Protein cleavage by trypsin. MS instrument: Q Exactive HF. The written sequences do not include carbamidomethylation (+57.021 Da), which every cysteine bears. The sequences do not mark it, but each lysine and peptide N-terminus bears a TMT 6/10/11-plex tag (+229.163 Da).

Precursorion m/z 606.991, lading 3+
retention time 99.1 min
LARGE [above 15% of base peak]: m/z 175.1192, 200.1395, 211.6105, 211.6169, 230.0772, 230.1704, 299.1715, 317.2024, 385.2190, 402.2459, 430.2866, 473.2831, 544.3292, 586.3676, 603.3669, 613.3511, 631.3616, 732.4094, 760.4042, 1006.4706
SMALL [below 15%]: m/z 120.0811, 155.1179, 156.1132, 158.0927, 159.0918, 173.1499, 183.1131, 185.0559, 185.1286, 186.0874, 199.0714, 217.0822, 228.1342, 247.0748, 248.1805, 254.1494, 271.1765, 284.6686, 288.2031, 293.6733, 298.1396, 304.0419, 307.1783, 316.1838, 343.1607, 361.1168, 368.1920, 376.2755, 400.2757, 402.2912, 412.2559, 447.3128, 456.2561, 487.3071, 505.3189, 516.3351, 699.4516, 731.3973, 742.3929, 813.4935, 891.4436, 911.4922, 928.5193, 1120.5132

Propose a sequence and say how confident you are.
SLNSEMDNILANLR
Confidence: 0.99
Runners-up: none

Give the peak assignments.
175.1192 -> y1, 288.2031 -> y2, 402.2459 -> y3, 473.2831 -> y4, 586.3676 -> y5, 699.4516 -> y6, 813.4935 -> y7, 928.5193 -> y8, 317.2024 -> b1, 430.2866 -> b2, 544.3292 -> b3, 631.3616 -> b4, 760.4042 -> b5, 891.4436 -> b6, 1006.4706 -> b7, 1120.5132 -> b8, 158.0927 -> y1-NH3, 271.1765 -> y2-NH3, 385.2190 -> y3-NH3, 456.2561 -> y4-NH3, 911.4922 -> y8-NH3, 613.3511 -> b4-H2O, 742.3929 -> b5-H2O, 402.2912 -> a2, 516.3351 -> a3, 603.3669 -> a4, 732.4094 -> a5, 185.1286 -> internal-LA, 186.0874 -> internal-AN, 199.0714 -> internal-SE-H2O, 200.1395 -> internal-LN-CO, 217.0822 -> internal-SE, 228.1342 -> internal-LN, 230.0772 -> internal-DN, 247.0748 -> internal-MD, 299.1715 -> internal-LAN, 343.1607 -> internal-DNI, 361.1168 -> internal-MDN, 412.2559 -> internal-NILA, 230.1704 -> cleaved tag

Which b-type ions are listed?
b1, b2, b3, b4, b5, b6, b7 and b8.